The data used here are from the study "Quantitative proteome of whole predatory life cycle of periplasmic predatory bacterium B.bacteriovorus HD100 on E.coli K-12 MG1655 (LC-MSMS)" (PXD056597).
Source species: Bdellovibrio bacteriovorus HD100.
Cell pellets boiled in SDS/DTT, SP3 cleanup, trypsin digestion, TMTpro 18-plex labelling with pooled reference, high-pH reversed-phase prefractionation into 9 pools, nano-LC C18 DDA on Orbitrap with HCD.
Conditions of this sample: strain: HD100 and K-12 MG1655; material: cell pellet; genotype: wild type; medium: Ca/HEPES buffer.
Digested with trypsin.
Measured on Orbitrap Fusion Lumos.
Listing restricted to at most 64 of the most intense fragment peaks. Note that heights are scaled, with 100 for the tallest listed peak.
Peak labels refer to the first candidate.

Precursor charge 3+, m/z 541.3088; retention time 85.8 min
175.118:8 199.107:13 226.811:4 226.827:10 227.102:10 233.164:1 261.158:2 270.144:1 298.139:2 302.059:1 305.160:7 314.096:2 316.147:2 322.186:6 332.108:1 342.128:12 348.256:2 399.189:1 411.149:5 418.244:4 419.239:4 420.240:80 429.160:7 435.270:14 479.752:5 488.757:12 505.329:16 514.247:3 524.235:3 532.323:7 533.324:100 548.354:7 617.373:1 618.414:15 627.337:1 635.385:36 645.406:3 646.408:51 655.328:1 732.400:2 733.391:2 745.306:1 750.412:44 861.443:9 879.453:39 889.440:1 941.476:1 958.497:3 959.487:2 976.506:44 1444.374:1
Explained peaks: 175.118 is y1, 322.186 is y2, 435.270 is y3, 548.354 is y4, 635.385 is y5, 750.412 is y6, 879.453 is y7, 976.506 is y8, 488.757 is y8^2, 420.240 is b1, 533.324 is b2, 646.408 is b3, 305.160 is y2-NH3, 418.244 is y3-NH3, 617.373 is y5-H2O, 732.400 is y6-H2O, 733.391 is y6-NH3, 861.443 is y7-H2O, 958.497 is y8-H2O, 959.487 is y8-NH3, 479.752 is y8-H2O^2, 505.329 is a2, 618.414 is a3, 199.107 is int(PE-CO), 227.102 is int(PE), 233.164 is int(LF-CO), 261.158 is int(LF), 298.139 is int(DSI-H2O), 314.096 is int(EDS-H2O), 316.147 is int(DSI), 332.108 is int(EDS), 342.128 is int(PED), 429.160 is int(PEDS), 655.328 is int(PEDSIL)
Plausible peptides:
#1 [TMTpro]-DLLPEDSILFR (toss-up)
#2 [TMTpro]-DLLPEDSLLFR (toss-up)
These differ only by I and L, which have the same mass.
Precursor neutral mass: 1620.905 Da